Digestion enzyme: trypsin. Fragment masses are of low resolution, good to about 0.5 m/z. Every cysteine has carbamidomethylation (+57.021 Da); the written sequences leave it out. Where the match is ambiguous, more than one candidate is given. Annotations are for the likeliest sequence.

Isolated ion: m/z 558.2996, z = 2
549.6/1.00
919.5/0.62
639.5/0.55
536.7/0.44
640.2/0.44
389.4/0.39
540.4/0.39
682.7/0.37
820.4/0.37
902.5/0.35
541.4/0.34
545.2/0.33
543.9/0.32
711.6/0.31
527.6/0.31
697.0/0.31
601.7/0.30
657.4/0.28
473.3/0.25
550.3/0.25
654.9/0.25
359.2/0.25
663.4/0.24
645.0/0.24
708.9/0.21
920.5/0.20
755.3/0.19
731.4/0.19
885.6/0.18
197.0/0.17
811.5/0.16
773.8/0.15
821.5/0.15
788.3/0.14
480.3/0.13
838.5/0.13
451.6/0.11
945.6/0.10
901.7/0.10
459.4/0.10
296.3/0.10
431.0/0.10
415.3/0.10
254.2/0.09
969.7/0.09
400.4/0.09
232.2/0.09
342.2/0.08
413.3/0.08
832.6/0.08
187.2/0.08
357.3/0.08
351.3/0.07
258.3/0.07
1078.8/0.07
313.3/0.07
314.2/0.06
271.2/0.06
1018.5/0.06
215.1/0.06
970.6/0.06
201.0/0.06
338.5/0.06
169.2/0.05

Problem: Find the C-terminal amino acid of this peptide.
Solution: Lysine (K)

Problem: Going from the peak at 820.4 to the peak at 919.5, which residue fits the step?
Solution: They sit 99.1 apart, and that matches valine (V) (residue mass 99.1).

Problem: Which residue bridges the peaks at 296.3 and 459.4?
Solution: The observed gap, 163.1, agrees with the residue mass of tyrosine (Y), 163.1.

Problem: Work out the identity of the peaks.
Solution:
169.2 → a2
197.0 → b2
296.3 → b3
415.3 → y3
459.4 → b4
549.6 → parent-H2O++
657.4 → y5
820.4 → y6
821.5 → y6 13C
838.5 → b7
919.5 → y7
920.5 → y7 13C
1018.5 → y8

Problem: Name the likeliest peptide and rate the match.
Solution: {"PVVYLEHMK": "99%"}